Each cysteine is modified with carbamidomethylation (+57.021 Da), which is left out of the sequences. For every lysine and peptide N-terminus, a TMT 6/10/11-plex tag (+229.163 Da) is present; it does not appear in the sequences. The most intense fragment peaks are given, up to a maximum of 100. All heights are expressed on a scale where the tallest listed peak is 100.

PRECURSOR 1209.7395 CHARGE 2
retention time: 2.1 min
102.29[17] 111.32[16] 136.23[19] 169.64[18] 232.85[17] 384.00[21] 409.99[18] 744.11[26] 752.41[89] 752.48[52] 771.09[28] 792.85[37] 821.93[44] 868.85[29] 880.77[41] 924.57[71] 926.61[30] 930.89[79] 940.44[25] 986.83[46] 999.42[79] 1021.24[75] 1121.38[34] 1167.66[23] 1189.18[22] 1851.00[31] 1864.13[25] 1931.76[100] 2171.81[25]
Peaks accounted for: -
Shortlist: no reliable match
Neutral mass: 2417.464 Da

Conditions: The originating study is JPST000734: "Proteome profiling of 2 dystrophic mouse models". Species: Mus musculus. Sample details: strain: C57BL/6 background; material: tibialis anterior muscle; health: mixed: healthy and Duchenne muscular dystrophy models; time: 16 weeks of age; multiplexed genotypes: wild type, mdx, mdx52 (3 mice each); fraction: IEF fraction 38. The sample was digested using trypsin. Fragmentation by HCD; spectra measured on Q Exactive.